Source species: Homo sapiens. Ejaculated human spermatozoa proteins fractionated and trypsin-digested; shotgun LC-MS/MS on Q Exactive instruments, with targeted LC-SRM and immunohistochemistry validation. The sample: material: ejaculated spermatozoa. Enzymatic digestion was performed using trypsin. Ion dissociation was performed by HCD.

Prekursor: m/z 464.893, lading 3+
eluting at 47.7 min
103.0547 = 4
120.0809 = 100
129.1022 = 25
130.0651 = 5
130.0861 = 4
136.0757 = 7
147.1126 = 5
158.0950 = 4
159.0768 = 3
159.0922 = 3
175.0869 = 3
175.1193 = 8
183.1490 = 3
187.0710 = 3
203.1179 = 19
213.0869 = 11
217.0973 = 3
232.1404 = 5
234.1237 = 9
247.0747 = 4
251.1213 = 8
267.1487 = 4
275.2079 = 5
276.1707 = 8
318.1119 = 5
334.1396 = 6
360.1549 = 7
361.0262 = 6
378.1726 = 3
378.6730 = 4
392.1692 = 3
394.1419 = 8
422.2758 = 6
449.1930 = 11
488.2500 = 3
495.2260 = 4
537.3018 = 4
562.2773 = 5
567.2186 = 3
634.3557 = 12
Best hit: FMDAFFPDFKK
ID confidence: 0.99
Elemental formula: C69H93N13O16S; Theoretical neutral mass: 1391.6584 Da; Bonds covered: 6 of 10; From protein: Thioredoxin domain-containing protein 3 (NME8, Q8N427); Species: Homo sapiens; Order not fixed by the main ion series: F1-D3, A4-F6
Fragment assignments: 120.0809 imm(F), 129.1022 y(1)-H2O, 130.0861 y(1)-NH3, 147.1126 y(1), 159.0768 int(DA-CO), 187.0710 int(DA), 213.0869 int(PD), 247.0747 int(MD), 251.1213 a(2), 275.2079 y(2), 276.1707 int(FK), 318.1119 int(MDA), 334.1396 int(DAF), 360.1549 int(FPD), 394.1419 b(3), 422.2758 y(3), 488.2500 int(PDFK), 537.3018 y(4), 634.3557 y(5)